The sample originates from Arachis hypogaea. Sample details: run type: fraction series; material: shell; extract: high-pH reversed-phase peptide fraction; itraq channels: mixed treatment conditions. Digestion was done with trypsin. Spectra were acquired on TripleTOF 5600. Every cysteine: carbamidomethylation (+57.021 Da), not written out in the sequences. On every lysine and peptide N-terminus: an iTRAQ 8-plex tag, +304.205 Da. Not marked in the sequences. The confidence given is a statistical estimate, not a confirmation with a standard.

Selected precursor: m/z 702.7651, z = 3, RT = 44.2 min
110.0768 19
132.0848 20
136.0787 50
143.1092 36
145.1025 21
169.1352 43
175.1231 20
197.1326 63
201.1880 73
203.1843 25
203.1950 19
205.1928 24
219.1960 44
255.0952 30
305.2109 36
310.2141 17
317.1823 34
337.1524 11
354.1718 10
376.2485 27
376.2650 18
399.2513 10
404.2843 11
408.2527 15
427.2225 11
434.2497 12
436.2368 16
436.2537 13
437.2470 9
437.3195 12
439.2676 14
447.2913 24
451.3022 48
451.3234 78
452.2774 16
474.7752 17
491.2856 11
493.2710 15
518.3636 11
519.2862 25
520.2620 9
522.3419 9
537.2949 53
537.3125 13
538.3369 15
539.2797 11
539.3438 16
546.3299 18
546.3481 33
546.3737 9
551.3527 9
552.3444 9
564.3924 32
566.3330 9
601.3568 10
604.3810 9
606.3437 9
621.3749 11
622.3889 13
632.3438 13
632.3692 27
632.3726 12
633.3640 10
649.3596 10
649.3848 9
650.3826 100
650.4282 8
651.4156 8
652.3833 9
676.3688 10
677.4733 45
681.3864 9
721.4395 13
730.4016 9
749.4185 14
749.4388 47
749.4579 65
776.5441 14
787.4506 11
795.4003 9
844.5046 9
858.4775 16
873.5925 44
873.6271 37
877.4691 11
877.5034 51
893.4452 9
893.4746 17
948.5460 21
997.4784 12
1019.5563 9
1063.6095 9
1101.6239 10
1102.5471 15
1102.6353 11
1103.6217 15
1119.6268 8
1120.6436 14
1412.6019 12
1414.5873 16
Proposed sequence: MTIVQAATLPVILK
Match confidence: 99%
Calculated mass: 2105.3107 Da; Cleavages seen: 12 of 13; Precursor neutral mass: 2105.273 Da
Ion assignments:
451.3234,y1
564.3924,y2
677.4733,y3
776.5441,y4
873.5925,y5
436.2537,b1
537.2949,b2
650.3826,b3
749.4579,b4
877.5034,b5
948.5460,b6
1120.6436,b8
519.2862,b2-18
632.3726,b3-18
1102.6353,b8-18
1103.6217,b8-17
408.2527,a1
622.3889,a3
305.2109,whole tag